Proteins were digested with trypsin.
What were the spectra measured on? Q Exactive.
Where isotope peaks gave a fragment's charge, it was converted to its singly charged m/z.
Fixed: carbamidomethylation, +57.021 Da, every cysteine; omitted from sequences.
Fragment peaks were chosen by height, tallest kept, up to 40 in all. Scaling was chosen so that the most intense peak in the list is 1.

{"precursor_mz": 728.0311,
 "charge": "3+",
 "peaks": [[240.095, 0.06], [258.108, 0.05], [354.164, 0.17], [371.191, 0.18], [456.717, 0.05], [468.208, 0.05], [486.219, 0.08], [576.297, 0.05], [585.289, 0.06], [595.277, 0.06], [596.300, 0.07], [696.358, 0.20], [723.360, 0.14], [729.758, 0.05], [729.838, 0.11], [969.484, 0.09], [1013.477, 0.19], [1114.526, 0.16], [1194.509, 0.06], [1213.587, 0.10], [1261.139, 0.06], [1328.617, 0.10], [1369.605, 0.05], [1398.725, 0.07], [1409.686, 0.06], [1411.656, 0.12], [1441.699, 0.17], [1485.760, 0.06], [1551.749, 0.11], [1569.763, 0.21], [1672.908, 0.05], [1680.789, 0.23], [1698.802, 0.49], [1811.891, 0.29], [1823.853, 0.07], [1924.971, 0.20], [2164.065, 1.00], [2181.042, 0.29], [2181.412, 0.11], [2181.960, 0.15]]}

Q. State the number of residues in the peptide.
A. Number of residues: 18.

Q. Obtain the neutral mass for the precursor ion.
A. 2181.071 Da, where the mass equals 3 times (m/z − 1.00728).

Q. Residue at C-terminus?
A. Lysine, i.e. K.

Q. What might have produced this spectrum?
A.
1. QEIIEQLDVTTSEYEKEK (secure)

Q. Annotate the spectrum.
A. 240.095 = b2-H2O+ | 258.108 = b2+ | 354.164 = b3-NH3+ | 371.191 = b3+ | 456.717 = y7++ | 486.219 = internal-EQLD | 696.358 = y5+ | 723.360 = b6-H2O+ | 969.484 = b8+ | 1013.477 = y8+ | 1114.526 = y9+ | 1213.587 = y10+ | 1328.617 = y11+ | 1441.699 = y12+ | 1551.749 = y13-H2O+ | 1569.763 = y13+ | 1680.789 = y14-H2O+ | 1698.802 = y14+ | 1811.891 = y15+ | 1924.971 = y16+

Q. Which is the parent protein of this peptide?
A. 60 kDa heat shock protein, mitochondrial (HSPD1, P10809), residues 372 to 389.